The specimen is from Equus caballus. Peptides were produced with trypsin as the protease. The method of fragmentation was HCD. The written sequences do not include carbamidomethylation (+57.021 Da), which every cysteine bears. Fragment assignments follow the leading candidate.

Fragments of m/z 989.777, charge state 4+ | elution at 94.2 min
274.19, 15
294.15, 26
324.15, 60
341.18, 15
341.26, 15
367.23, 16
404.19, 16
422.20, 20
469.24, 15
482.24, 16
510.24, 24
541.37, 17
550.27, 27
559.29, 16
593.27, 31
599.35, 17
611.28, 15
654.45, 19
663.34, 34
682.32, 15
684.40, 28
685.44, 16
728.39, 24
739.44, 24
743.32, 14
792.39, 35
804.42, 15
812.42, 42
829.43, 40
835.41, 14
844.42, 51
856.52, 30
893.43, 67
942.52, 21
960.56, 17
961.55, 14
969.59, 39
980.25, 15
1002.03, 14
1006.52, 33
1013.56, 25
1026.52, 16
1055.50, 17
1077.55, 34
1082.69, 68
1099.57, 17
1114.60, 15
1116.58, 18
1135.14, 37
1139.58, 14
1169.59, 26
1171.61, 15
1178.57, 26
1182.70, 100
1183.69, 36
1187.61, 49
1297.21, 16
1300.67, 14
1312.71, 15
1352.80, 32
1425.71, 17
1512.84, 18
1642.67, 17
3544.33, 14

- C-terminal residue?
  Lysine (K).

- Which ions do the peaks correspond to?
  1082.69	b10
893.43	y7
324.15	internal PPE
844.42	y14++
812.42	y14-CH4SO++
829.43	y7-CH4SO
969.59	b9
1135.14	b21++
792.39	y6
663.34	y5
1077.55	y9
1006.52	y8
856.52	b8
550.27	y4
294.15	y2
1013.56	y9-CH4SO
510.24	internal PPEW
728.39	y6-CH4SO
942.52	y8-CH4SO
422.20	y3
654.45	b6
1512.84	b14
541.37	b5
599.35	y5-CH4SO
404.19	y3-H2O
341.26	b3
1114.60	y10-CH4SO
682.32	internal PPEWTA
611.28	internal PPEWT
835.41	y14-H2O++

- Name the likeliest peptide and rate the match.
  1) LKVSLLSDLLPADFKSQLQTAPPEWTALTEIQQM(+15.99)K [high, 90%]

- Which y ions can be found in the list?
  y2, y3, y4, y5, y6, y7, y8, y9 and y14.

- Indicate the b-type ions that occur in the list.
  b3, b5, b6, b8, b9, b10, b14 and b21.